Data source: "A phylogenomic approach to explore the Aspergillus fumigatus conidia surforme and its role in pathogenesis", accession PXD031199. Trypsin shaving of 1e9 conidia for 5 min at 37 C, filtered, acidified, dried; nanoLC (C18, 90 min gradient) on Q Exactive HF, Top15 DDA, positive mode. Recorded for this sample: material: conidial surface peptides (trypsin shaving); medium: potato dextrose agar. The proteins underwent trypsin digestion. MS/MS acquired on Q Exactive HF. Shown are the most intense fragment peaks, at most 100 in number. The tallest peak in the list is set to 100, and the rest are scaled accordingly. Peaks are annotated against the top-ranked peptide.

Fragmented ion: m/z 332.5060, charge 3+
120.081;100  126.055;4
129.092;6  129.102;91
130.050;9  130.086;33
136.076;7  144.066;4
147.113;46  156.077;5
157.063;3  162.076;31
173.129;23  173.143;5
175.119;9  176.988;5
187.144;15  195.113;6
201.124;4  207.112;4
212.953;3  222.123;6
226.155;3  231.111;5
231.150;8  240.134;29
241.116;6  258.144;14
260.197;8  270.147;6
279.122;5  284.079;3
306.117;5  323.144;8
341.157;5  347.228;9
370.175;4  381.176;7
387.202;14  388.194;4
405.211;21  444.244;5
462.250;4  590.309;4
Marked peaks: 147.11 [y1 +K], 260.20 [y2 +I], 347.23 [y3 +S], 462.25 [y4 +D], 258.14 [b2 +KE], 405.21 [b3 +F], 129.10 [y1-H2O], 130.09 [y1-NH3], 444.24 [y4-H2O], 240.13 [b2-H2O], 241.12 [b2-NH3], 387.20 [b3-H2O], 173.13 [internal-SI-CO], 201.12 [internal-SI], 120.08 [F immonium]
Peptide candidates:
* KEFEDSIK, 0.99
Theoretical neutral mass: 994.4971 Da
Precursor mass error: -1.0 ppm
Share of listed intensity explained: 68%
Cleavages seen: 6 of 7
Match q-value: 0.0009
Termini: one end was not made by the enzyme
Residues the ladder does not order: K1-E2